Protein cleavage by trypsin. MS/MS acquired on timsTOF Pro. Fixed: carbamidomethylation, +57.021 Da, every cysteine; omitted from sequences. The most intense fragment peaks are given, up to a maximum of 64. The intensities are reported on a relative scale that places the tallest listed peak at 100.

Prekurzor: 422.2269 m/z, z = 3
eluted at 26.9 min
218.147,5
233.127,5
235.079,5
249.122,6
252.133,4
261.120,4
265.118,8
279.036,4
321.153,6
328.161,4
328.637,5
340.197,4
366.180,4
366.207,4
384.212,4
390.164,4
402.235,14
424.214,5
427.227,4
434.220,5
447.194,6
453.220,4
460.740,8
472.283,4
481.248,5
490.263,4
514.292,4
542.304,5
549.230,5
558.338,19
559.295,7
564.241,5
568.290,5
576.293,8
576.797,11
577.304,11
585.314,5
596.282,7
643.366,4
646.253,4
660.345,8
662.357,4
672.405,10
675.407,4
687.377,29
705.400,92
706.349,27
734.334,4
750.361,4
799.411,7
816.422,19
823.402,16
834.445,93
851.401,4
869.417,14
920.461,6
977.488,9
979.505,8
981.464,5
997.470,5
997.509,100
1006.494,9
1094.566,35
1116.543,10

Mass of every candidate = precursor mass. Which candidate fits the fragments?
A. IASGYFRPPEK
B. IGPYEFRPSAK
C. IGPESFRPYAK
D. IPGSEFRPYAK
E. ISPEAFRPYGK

It's B: IGPYEFRPSAK. Counting the matched b and y ions gives 1 for A, 8 for B, 4 for C, 3 for D and 3 for E.

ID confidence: very high, 99%
What each peak is:
- y2, 218.147
- PY-CO internal, 233.127
- PY internal, 261.120
- PYE internal, 390.164
- y4, 402.235
- y8-H2O^2+, 490.263
- y5, 558.338
- y10^2+, 576.293
- YEFR internal, 596.282
- y6, 705.400
- y7-H2O, 816.422
- y7, 834.445
- y8-H2O, 979.505
- y8, 997.509
- y9, 1094.566